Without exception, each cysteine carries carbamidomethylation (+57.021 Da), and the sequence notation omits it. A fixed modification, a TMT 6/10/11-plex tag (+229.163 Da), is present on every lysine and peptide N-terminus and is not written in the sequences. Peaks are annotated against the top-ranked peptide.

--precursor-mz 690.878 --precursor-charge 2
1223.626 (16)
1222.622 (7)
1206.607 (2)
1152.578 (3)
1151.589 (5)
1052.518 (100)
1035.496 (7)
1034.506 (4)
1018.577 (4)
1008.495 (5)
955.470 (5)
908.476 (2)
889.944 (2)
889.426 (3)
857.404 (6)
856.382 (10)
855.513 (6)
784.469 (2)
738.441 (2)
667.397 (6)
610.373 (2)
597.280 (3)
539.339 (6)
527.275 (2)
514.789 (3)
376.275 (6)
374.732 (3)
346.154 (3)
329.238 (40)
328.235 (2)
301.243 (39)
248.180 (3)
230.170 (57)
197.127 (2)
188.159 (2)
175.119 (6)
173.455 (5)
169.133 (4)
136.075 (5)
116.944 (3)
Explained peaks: {"y(1) +R": 175.119, "y(5)": 597.280, "y(9)": 955.470, "y(10) +P": 1052.518, "b(1) +V": 329.238, "b(6)": 784.469, "b(7) +A": 855.513, "b(8) +Y": 1018.577, "y(3)-NH3": 346.154, "y(10)-H2O": 1034.506, "y(10)-NH3": 1035.496, "a(1)": 301.243, "internal-PV-CO": 169.133, "internal-PV": 197.127, "immonium Y": 136.075, "intact tag": 230.170}
Interpretation: VPVGTTAYMGR
Confidence in the match: 0.99
Formula: C58[13C]4H102N15[15N]O17S
Calculated mass: 1379.7434 Da
Backbone bonds with an ion: 6 of 10
Order taken from the database: V3-T6, M9-G10

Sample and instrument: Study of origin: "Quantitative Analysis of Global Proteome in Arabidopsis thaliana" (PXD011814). Source organism: Arabidopsis thaliana. Experimental condition: material: seedling. The digest was prepared with trypsin. Instrument: Q Exactive (fragmentation by HCD).